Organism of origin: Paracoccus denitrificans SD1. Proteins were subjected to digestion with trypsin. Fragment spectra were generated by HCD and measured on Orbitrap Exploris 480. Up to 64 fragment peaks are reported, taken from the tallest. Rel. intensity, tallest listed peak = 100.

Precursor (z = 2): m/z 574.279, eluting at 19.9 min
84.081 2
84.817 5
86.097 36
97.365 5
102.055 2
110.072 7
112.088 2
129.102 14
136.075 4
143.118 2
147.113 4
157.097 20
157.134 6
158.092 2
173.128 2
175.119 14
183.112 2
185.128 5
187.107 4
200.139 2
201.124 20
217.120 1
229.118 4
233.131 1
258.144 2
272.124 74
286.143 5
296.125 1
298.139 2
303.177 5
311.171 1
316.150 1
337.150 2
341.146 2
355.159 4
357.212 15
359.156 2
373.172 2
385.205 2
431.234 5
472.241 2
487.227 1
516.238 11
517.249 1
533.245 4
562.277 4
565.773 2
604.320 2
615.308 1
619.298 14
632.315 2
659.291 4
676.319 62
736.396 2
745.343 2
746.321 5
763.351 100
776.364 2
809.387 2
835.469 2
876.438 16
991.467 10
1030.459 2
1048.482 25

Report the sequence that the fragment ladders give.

With a charge of 2+, the precursor at m/z 574.279 amounts to 1146.543 Da as a neutral molecule.

The y ladder begins at 19.018 (water plus a proton) and is read from the C-terminus:
y1 175.119: +156.101 = R
y2 303.177: +128.058 = Q
y3 431.234: +128.057 = Q
y4 562.277: +131.043 = M
y5 619.298: +57.021 = G
y6 676.319: +57.021 = G
y7 763.351: +87.032 = S
y8 876.438: +113.087 = L/I
y9 991.467: +115.029 = D
y10 1048.482: +57.015 = G
Subtract the last y ion from the whole peptide (MH+): 99.07 = V

The b-ion series, read from the N-terminus, with a start of 1.007 (one proton):
b 157.097: +156.090 = a gap (could be R, or G + V, in either order)
b 272.124: +115.027 = D
b 385.205: +113.081 = L/I
b 472.241: +87.036 = S

Matched to VGDLSGGMQQR, 1146.545 Da calc. These steps cannot tell L from I.

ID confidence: 99%
Peak assignments: 175.12 -> y1+, 303.18 -> y2+, 431.23 -> y3+, 562.28 -> y4+, 619.30 -> y5+, 676.32 -> y6+, 763.35 -> y7+, 876.44 -> y8+, 991.47 -> y9+, 1048.48 -> y10+, 157.10 -> b2+, 272.12 -> b3+, 385.21 -> b4+, 472.24 -> b5+, 158.09 -> y1-NH3+, 659.29 -> y6-NH3+, 745.34 -> y7-H2O+, 746.32 -> y7-NH3+, 373.17 -> y7-H2O++, 487.23 -> y9-H2O++, 516.24 -> y10-NH3++, 129.10 -> a2+, 357.21 -> a4+, 565.77 -> p-NH3++, 173.13 -> int. LS-CO, 183.11 -> int. LS-H2O, 201.12 -> int. LS, 229.12 -> int. DL, 258.14 -> int. LSG, 298.14 -> int. DLS-H2O, 316.15 -> int. DLS, 86.10 -> imm(L/I), 112.09 -> imm(R-NH3)